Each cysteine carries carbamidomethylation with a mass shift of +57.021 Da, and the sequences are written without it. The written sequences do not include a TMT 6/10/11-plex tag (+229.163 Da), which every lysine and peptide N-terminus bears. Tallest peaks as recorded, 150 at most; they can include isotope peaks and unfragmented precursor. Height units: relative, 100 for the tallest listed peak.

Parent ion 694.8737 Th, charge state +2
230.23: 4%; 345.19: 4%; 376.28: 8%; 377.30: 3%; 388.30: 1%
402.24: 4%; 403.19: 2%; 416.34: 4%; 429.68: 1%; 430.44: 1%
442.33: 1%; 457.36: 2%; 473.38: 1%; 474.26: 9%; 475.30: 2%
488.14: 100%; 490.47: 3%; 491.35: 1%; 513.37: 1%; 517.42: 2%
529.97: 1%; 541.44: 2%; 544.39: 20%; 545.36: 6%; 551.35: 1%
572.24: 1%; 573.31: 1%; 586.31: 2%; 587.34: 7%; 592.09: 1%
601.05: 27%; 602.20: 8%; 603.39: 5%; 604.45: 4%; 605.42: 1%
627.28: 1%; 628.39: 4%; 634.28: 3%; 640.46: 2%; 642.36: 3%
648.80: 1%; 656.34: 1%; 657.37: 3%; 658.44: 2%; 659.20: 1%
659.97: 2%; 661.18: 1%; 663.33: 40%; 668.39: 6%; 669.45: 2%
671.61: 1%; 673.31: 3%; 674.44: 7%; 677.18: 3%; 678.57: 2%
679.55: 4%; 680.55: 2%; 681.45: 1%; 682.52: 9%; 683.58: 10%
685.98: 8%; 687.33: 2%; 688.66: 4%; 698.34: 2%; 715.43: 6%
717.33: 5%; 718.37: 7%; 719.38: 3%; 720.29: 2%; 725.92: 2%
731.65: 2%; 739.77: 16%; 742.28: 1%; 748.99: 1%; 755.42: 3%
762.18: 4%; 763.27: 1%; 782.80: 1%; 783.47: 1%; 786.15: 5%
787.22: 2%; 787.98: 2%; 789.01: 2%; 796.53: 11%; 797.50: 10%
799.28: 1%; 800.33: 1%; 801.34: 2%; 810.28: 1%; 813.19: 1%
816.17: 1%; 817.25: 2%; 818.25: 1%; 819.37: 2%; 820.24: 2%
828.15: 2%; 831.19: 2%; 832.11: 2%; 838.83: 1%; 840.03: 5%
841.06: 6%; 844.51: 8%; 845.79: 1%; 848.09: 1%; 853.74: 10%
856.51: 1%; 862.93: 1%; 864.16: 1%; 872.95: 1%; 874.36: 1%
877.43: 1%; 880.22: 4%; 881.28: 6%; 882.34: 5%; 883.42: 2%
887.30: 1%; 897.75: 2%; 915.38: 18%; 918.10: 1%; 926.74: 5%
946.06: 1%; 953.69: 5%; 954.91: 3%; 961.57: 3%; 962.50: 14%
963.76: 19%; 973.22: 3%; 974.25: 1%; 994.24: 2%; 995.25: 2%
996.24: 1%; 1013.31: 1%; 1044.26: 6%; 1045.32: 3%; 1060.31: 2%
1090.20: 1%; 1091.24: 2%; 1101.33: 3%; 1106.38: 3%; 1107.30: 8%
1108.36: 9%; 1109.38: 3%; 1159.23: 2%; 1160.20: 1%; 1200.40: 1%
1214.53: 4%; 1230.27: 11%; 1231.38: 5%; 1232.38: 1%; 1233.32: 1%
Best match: DAEGIAEWLR - good, 90%
Molecular formula: C59[13C]4H98N15[15N]O19
Monoisotopic mass: 1387.7299 Da
Mass error: +2.1 ppm
Share of listed intensity explained: 11%
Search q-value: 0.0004
Organism: Homo sapiens
Order not shown by the fragments: G4-I5, A6-E7, W8-L9
Identified fragments:
474.26  y3+
674.44  y5+
844.51  y7+
345.19  b1+
416.34  b2+
715.43  b5+
915.38  b7+
1214.53  b9+
586.31  y4-NH3+
657.37  y5-NH3+
685.98  p-H2O++
475.30  y3+ M+1

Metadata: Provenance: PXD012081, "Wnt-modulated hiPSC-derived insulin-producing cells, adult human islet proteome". Sample origin: Homo sapiens. Conditions of this sample: run type: fraction series; material: hiPSC-derived pancreatic endocrine cells and adult pancreatic islets (mixed in TMT pool); extract: basic pH reversed-phase peptide fraction. Proteins were cut into peptides with trypsin. Instrument: Orbitrap Fusion (fragmentation by CID). Fragment m/z values are accurate only to about 0.5.